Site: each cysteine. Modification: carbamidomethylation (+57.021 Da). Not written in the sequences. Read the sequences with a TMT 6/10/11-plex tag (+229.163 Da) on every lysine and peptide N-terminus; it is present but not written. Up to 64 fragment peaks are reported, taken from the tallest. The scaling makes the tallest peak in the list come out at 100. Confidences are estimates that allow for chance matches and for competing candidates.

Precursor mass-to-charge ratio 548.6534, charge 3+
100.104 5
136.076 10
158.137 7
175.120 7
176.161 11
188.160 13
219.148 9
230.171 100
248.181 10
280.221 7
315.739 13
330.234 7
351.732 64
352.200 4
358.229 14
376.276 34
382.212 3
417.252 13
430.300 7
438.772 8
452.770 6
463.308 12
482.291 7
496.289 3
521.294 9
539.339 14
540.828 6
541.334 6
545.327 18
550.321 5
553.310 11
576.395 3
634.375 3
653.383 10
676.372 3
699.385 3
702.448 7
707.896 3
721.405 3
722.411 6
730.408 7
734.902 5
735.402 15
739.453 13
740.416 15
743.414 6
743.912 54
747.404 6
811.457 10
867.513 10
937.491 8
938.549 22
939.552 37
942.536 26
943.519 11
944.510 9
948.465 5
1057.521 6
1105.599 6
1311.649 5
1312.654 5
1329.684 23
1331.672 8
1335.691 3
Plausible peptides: {"KDMASNYK": "high, 99%"}
Mods: only the fixed ones
Calculated mass: 1642.9321 Da
Bonds covered: 7 of 7
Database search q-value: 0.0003
Protein match: Myoglobin (MB, P02144)
Protein positions: 141-148
Organism: Homo sapiens
Order not fixed by the main ion series: none
Explained peaks:
376.276 y1
539.339 y2
653.383 y3
740.416 y4
811.457 y5
1057.521 y7
702.448 b2
351.732 b2^2
417.252 b3^2
452.770 b4^2
496.289 b5^2
1105.599 b6
553.310 b6^2
722.411 y4-18
136.076 Imm-Y
230.171 intact tag

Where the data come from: Taxonomy: Homo sapiens. Conditions of this sample: run type: fraction series; material: synovial tissue; mixed groups: rheumatoid arthritis pools and osteoarthritis pools; extract: high pH reversed-phase peptide fraction. Digest: trypsin. Spectra from Q Exactive, fragmentation method HCD.